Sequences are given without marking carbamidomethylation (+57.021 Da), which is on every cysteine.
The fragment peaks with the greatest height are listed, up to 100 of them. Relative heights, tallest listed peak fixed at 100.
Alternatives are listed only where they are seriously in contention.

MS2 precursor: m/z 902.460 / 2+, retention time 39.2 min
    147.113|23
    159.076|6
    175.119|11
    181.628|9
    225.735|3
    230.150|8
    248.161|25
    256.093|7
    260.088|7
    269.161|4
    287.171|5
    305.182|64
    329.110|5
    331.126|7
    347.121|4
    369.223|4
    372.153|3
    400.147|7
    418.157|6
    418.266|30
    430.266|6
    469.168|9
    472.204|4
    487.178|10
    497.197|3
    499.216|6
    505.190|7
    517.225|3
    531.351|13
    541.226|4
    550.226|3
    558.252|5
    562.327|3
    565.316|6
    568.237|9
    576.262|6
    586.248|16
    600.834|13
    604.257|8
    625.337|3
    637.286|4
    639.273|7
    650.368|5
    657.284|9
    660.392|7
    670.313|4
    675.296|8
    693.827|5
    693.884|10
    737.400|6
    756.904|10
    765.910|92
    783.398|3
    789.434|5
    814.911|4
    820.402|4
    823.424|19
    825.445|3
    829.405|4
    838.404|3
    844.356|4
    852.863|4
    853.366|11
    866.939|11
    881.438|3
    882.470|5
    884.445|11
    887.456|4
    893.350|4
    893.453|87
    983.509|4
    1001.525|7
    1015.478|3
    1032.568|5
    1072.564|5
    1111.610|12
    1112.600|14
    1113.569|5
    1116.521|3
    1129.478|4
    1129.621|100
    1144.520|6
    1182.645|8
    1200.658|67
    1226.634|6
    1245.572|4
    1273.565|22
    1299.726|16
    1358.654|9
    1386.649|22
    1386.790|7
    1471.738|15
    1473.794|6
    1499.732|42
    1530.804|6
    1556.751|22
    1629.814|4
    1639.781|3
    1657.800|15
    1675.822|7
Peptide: ASDGSSVAPSREELLGTK (near certain)
Formula: C74H126N22O30
Monoisotopic mass: 1802.9010 Da
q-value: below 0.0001
Order not shown by the fragments: S10-R11
Ion assignments:
mz,ion
147.11,y1
159.08,b2
230.15,y2-H2O
248.16,y2
256.09,b3-H2O
260.09,internal-SDG
287.17,y3-H2O
305.18,y3
331.13,b4
347.12,internal-SDGS
400.15,b5-H2O
418.16,b5
418.27,y4
487.18,b6-H2O
505.19,b6
531.35,y5
565.32,y10(2+)
576.26,a7
586.25,b7-H2O
600.83,y11(2+)
604.26,b7
637.29,b13(2+)
650.37,y12(2+)
657.28,b8-H2O
660.39,y6
675.30,b8
693.83,b14(2+)
693.88,y13(2+)
737.40,y14(2+)
756.90,y15-H2O(2+)
765.91,y15(2+)
789.43,y7
814.91,y16-NH3(2+)
820.40,b17-H2O(2+)
823.42,y16(2+)
829.41,b17(2+)
866.94,y17(2+)
893.45,prec-H2O(2+)
1015.48,b11
1032.57,y9
1111.61,y10-H2O
1112.60,y10-NH3
1116.52,a12
1129.62,y10
1144.52,b12
1182.65,y11-H2O
1200.66,y11
1245.57,a13
1273.57,b13
1299.73,y12
1358.65,a14
1386.65,b14
1471.74,a15
1473.79,y14
1499.73,b15
1530.80,y15
1556.75,b16
1629.81,a17
1639.78,b17-H2O
1657.80,b17

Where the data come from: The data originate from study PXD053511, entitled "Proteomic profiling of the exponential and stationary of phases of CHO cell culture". In terms of species, the sample is from Cricetulus griseus. Conditions of this sample: strain: CHO-K1GS (non-antibody producing); material: cell pellet; medium: CD FortiCHO with 4 mM L-glutamine; treatment: cycloheximide before harvest; dose: 100 µg/ml for 5 min; time: 96 h (exponential phase). Proteolysis was carried out with trypsin. MS/MS on Orbitrap Eclipse, fragmentation by HCD.